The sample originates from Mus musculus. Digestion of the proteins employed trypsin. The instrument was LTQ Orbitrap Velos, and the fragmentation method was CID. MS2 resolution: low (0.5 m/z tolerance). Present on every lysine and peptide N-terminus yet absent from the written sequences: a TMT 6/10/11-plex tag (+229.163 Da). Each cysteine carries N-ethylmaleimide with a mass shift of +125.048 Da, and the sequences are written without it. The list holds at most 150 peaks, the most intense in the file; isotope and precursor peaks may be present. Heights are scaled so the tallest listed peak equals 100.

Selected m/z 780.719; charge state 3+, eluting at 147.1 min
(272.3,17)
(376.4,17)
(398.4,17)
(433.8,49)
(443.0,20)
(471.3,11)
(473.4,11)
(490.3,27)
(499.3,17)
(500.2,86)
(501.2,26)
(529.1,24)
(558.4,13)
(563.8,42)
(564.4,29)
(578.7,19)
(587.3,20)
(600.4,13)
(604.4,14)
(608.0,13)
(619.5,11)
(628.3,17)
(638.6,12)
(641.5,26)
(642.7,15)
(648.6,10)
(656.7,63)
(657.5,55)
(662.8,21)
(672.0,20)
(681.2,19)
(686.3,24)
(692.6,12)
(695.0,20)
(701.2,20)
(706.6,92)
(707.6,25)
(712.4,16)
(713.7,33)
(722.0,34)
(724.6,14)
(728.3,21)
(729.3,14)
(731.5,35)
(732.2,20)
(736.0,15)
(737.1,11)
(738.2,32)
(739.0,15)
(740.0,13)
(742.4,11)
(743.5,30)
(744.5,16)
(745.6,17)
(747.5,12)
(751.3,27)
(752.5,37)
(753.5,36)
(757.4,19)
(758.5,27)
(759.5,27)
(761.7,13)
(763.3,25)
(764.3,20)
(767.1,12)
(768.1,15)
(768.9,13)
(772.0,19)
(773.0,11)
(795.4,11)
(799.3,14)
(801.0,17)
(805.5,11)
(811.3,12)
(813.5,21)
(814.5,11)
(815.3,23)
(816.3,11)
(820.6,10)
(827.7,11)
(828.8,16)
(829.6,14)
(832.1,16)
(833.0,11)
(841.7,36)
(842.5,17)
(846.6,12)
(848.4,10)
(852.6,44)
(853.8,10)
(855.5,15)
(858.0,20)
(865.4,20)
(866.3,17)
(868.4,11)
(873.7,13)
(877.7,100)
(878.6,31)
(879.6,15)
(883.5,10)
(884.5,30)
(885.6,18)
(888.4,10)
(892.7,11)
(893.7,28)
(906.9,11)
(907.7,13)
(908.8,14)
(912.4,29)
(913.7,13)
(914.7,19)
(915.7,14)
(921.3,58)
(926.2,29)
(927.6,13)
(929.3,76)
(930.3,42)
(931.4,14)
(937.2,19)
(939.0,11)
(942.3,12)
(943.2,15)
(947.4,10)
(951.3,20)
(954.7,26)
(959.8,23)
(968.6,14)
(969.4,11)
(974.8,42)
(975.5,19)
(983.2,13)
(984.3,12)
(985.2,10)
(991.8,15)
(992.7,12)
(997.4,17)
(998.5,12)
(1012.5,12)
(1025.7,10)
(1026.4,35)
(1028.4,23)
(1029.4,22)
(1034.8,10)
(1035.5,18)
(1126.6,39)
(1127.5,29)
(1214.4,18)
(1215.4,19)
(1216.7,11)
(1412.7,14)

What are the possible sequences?
GGSPLATALEWVNCSCPR
Probability correct: 0.99
Also possible: none

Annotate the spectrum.
272.3 = y2; 500.2 = y3; 587.3 = y4; 815.3 = y5; 929.3 = y6; 1028.4 = y7; 1214.4 = y8; 906.9 = y14 2+; 641.5 = b5; 712.4 = b6; 813.5 = b7; 884.5 = b8; 997.4 = b9; 499.3 = b9 2+; 1126.6 = b10; 563.8 = b10 2+; 656.7 = b11 2+; 706.6 = b12 2+; 877.7 = b14 2+; 921.3 = b15 2+; 501.2 = y3 iso1; 814.5 = b7 iso1; 816.3 = y5 iso1; 885.6 = b8 iso1; 930.3 = y6 iso1; 998.5 = b9 iso1; 1127.5 = b10 iso1

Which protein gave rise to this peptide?
Probable leucine--tRNA ligase, mitochondrial (Lars2, Q8VDC0), residues 490 to 507.

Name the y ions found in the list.
y2, y3, y4, y5, y6, y7, y8 and y14.

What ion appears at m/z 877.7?
Ion: b14 2+. m/z: 877.7. Corresponds to the first 14 residues (GGSPLATALEWVNC), charge 2+.

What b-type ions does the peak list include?
b5, b6, b7, b8, b9, b10, b11, b12, b14 and b15.